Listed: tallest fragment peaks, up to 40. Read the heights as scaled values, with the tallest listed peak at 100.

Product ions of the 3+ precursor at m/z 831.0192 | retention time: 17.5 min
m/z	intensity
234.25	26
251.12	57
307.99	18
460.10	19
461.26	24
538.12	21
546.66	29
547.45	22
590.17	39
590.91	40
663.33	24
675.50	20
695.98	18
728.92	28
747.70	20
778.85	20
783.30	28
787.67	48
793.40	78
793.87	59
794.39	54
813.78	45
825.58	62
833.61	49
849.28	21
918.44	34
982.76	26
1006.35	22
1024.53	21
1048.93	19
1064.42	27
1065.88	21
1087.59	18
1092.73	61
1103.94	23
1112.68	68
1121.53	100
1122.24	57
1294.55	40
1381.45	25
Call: IHGHDDSSSSSSDSDDDKNSASLK
Match confidence: 90%
Lower-ranked matches: none found
Modifications: none
Mass error: -0.8 ppm
Bond coverage: 7 of 23
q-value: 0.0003
Labelled peaks:
| m/z | ion |
|---|---|
| 251.12 | b2 |
| 307.99 | b3 |
| 461.26 | y13^3+ or b14-H2O^3+ |
| 546.66 | y10^2+ or b11-H2O^2+ |
| 590.17 | b12-H2O^2+ or y11^2+ |
| 663.33 | b19^3+ |
| 675.50 | b6 |
| 728.92 | y21^3+ |
| 747.70 | y22^3+ or y7 |
| 793.40 | y23^3+ |
| 849.28 | b8 |
| 918.44 | b9-H2O |
| 1092.73 | y21^2+ or y10 |
| 1294.55 | y12 |
| 1381.45 | y13 or b14-H2O |

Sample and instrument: Origin (species): Arabidopsis thaliana. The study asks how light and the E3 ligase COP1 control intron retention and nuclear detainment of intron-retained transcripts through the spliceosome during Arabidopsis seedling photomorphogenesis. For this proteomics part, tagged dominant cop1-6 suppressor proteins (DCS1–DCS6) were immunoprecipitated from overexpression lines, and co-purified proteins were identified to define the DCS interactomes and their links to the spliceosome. Experimental condition: genotype: DCS5 overexpression (YFP tag); treatment: immunoprecipitation bait DCS5 (YFP tag). Enzyme: trypsin. Which instrument and fragmentation? Orbitrap Fusion and HCD. Fragments were measured at unit resolution, so match them within 0.5 m/z.